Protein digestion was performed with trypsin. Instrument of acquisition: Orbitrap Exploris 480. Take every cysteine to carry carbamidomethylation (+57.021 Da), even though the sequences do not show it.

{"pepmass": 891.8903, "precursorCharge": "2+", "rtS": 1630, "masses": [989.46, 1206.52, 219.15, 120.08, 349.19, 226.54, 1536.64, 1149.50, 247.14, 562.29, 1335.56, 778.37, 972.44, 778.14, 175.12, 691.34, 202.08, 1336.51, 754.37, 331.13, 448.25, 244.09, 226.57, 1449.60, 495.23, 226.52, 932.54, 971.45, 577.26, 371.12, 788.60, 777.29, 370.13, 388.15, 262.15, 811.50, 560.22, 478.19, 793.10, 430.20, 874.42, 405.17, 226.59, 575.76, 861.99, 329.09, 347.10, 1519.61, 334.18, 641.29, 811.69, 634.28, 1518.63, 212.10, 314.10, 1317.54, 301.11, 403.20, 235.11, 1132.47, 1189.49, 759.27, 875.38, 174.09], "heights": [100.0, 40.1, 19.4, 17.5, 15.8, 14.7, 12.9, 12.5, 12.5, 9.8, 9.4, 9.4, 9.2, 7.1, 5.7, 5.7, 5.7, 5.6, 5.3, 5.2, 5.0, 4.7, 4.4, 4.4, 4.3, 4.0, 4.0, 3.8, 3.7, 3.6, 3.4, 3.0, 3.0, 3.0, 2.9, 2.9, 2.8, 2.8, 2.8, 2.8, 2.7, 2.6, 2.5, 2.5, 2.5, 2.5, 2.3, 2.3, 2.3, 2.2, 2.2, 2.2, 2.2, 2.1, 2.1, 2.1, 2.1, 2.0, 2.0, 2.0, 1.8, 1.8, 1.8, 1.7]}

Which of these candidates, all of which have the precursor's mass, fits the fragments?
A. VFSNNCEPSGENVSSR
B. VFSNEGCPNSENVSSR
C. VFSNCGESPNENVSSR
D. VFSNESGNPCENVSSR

VFSNEGCPNSENVSSR, option B. Matched b and y ions per candidate: 11 for A, 18 for B, 13 for C and 13 for D.

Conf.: 99%
Labelled peaks: 120.08 -> immonium F; 174.09 -> internal SN-CO; 175.12 -> y1; 202.08 -> internal SN; 212.10 -> internal PN; 219.15 -> a2; 235.11 -> internal FS; 244.09 -> internal NE; 247.14 -> b2; 262.15 -> y2; 301.11 -> internal NEG; 329.09 -> internal EGC-H2O; 331.13 -> internal SNE; 334.18 -> b3; 347.10 -> internal EGC; 349.19 -> y3; 388.15 -> internal SNEG; 448.25 -> y4; 478.19 -> internal FSNE; 495.23 -> y9 2+; 562.29 -> y5; 577.26 -> b5; 634.28 -> b6; 641.29 -> internal PNSENV; 691.34 -> y6; 777.29 -> b7-NH3; 778.37 -> y7; 875.38 -> y8-NH3; 971.45 -> y9-H2O; 972.44 -> y9-NH3; 989.46 -> y9; 1132.47 -> y10-NH3; 1149.50 -> y10; 1189.49 -> y11-NH3; 1206.52 -> y11; 1335.56 -> y12; 1449.60 -> y13; 1518.63 -> y14-H2O; 1519.61 -> y14-NH3; 1536.64 -> y14